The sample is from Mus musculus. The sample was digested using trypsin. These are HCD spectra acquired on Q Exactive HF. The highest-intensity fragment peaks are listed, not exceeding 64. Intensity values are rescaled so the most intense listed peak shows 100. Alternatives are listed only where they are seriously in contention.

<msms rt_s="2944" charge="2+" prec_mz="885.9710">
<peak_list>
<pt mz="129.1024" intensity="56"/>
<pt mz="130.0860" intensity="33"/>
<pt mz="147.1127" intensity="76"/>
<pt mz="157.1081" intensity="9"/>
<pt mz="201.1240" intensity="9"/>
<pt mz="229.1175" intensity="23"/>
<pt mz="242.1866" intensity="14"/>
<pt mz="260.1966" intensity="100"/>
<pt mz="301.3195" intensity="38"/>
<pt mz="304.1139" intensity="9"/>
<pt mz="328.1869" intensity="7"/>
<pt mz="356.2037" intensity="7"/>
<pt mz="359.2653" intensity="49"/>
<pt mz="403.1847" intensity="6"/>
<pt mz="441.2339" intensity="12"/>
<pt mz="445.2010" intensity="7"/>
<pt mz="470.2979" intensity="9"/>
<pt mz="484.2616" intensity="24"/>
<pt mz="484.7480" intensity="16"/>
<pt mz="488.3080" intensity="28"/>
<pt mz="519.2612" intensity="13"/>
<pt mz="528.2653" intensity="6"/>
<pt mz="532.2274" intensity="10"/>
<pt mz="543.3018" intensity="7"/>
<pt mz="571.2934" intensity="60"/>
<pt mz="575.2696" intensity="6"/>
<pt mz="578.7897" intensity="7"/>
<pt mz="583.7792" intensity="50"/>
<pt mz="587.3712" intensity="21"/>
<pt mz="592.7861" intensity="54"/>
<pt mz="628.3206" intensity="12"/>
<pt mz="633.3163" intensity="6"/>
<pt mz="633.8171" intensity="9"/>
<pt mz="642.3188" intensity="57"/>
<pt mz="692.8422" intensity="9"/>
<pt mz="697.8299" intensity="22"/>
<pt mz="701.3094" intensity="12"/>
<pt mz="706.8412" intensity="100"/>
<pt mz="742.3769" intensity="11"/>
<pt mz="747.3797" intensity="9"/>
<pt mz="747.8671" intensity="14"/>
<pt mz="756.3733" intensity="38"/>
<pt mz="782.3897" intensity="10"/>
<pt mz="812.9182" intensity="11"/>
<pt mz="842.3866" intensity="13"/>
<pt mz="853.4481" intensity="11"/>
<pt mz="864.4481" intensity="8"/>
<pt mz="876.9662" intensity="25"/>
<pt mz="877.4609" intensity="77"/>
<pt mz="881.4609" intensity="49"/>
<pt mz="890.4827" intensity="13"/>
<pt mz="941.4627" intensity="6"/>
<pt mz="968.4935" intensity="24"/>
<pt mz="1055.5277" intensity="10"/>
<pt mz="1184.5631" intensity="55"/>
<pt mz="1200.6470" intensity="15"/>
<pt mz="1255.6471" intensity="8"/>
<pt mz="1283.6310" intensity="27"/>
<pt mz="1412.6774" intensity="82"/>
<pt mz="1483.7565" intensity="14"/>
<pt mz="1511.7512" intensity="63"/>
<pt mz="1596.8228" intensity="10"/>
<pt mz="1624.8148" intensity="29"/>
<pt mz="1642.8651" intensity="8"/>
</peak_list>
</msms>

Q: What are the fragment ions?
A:
129.1024,y1-H2O
130.0860,y1-NH3
147.1127,y1
201.1240,int EV-CO
229.1175,int EV
242.1866,y2-H2O
260.1966,y2
304.1139,int SSE
328.1869,int VEV
356.2037,b3
359.2653,y3
403.1847,int VSSE
441.2339,b9++
470.2979,y4-H2O
484.2616,b4
484.7480,b10++
488.3080,y4
519.2612,b11-H2O++
528.2653,b11++
543.3018,a5
571.2934,b5
583.7792,b12-H2O++
587.3712,y5
592.7861,b12++
633.3163,b13-H2O++
633.8171,b13-H2O++ 13C
642.3188,b13++
697.8299,b14-H2O++
706.8412,b14++
747.8671,b15-NH3++
756.3733,b15++
782.3897,b8
812.9182,b16++
876.9662,parent-H2O++
877.4609,parent-NH3++
881.4609,b9
890.4827,y8
968.4935,b10
1055.5277,b11
1184.5631,b12
1200.6470,y12
1283.6310,b13
1412.6774,b14
1483.7565,a15
1511.7512,b15
1596.8228,y16-H2O
1624.8148,b16

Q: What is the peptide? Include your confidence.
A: RQAQSPGGVSSEVEVLK
Confidence: 99%

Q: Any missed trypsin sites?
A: 1, C-terminal to R1.

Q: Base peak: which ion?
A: The peak at m/z 260.1966 is assigned to y2, which represents the last 2 residues (LK), charge 1+.

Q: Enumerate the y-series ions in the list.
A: y1, y2, y3, y4, y5, y8 and y12.

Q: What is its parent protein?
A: Liprin-alpha-3 (Ppfia3, P60469), residues 138 to 154.